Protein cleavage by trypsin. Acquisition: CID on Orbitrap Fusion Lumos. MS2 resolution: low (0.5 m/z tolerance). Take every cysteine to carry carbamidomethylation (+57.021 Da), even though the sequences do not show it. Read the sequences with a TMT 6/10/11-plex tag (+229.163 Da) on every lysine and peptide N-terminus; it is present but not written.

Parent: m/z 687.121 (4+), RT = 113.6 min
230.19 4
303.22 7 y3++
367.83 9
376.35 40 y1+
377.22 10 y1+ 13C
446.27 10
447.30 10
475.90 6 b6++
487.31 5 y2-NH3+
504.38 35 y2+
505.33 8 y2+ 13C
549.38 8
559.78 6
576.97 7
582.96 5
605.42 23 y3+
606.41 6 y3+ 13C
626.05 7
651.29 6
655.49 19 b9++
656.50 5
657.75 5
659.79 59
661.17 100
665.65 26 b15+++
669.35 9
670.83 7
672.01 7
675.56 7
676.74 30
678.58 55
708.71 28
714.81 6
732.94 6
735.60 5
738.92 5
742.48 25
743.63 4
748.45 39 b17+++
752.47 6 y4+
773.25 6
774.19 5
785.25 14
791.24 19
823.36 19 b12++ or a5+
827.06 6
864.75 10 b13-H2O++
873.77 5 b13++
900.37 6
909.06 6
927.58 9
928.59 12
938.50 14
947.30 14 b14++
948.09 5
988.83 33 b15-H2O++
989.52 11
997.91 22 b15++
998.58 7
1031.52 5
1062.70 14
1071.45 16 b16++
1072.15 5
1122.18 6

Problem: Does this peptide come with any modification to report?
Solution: Nope.

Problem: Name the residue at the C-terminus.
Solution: It is lysine (K).

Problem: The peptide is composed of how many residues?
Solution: Residues: 19.

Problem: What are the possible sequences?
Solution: QHLENVTEEHVVTFTFTQK
Posterior probability: 99%

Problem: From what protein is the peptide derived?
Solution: E3 ubiquitin-protein ligase UBR2 (UBR2, Q8IWV8), residues 937 to 955.

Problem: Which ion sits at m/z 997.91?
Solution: For m/z 997.91, the assignment is b15++: the first 15 residues (QHLENVTEEHVVTFT), charge 2+.

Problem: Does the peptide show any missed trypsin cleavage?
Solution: It has none.